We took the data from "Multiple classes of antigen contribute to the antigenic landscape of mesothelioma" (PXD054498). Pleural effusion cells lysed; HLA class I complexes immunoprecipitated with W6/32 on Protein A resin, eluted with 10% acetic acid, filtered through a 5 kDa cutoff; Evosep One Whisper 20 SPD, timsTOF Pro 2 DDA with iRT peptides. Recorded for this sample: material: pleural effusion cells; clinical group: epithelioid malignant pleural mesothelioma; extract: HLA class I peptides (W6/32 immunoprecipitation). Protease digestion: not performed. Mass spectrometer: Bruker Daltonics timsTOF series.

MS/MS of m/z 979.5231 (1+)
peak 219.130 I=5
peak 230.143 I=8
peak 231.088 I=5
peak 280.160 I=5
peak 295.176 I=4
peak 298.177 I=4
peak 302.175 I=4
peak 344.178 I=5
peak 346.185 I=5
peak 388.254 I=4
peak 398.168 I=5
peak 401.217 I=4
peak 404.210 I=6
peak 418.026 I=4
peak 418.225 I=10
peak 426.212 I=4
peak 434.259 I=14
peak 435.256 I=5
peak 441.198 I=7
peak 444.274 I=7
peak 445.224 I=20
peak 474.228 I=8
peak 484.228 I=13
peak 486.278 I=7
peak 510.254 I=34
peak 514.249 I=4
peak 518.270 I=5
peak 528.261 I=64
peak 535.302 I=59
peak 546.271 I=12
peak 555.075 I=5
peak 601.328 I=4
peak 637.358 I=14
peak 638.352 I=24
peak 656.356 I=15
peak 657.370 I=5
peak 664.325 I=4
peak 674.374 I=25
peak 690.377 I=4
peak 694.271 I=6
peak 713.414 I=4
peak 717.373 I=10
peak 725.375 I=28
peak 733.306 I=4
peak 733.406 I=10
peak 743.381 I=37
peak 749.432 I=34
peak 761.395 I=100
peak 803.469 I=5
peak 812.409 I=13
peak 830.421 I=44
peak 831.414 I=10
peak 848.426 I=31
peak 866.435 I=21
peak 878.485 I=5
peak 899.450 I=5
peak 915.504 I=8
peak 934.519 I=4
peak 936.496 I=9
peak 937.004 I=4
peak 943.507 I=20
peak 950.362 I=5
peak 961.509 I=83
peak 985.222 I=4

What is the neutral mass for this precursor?
The calculation (m/z − 1.00728) × 1 returns 978.516 Da.

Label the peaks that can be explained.
219.130 y2 | 230.143 int(TK) | 344.178 b3 | 404.210 int(TKSS) | 418.225 int(TTKS) | 434.259 y4 | 435.256 y4 isotope | 444.274 int(LTTK) | 445.224 b4 | 518.270 a5 | 528.261 b5-H2O | 535.302 y5 | 546.271 b5 | 656.356 b6-H2O | 657.370 b6-H2O isotope | 733.406 a7 | 743.381 b7-H2O | 749.432 y7 | 761.395 b7 | 830.421 b8-H2O | 831.414 b8-H2O isotope | 848.426 b8 | 961.509 precursor-H2O

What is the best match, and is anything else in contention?
TELTTKSSL (high)

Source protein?
Putative E3 ubiquitin-protein ligase makorin-4 (MKRN4P, Q13434), residues 155 to 163; it is shared, with other genes numbering 1.

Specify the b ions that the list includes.
b3, b4, b5, b7 and b8.

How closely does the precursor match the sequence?
Calculated m/z 979.5306 implies an error of -7.7 ppm.

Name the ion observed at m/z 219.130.
The m/z 219.130 peak is y2, meaning the last 2 residues (SL), charge 1+.